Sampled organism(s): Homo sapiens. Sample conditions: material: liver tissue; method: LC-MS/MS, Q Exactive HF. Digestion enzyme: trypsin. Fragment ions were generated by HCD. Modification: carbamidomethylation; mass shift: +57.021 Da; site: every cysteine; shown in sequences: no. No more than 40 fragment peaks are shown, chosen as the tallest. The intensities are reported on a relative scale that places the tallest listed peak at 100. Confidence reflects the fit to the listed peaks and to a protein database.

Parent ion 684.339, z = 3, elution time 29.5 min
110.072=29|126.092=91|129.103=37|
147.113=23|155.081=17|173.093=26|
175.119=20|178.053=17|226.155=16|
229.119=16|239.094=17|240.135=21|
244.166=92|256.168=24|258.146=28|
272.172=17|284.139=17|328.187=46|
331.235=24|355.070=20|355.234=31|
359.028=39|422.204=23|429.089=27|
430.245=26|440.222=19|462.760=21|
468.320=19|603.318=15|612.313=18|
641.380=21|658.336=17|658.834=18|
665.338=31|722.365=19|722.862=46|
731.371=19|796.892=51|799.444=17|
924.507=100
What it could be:
- [Carbamyl]-EASKMQQSGHPWSGPKPR	fairly confident, 90%
Elemental formula: C87H135N29O27S; Monoisotopic mass: 2049.9803 Da; Matched intensity: 34%; From protein: Peroxisomal bifunctional enzyme (EHHADH, Q08426); Species: Homo sapiens; Measured neutral mass: 2049.995 Da; Order not fixed by the main ion series: E1-K4, S8-H10, P11-W12, S13-K16
Identified fragments: 924.507 y8 | 796.892 y14^2 | 722.862 y13-NH3^2 | 110.072 imm(H) | 462.760 y8^2 | 641.380 y6 | 175.119 y1 | 722.365 y13-H2O^2 | 731.371 y13^2 | 658.834 y12-NH3^2 | 658.336 y12-H2O^2 | 272.172 y2 | 603.318 y11^2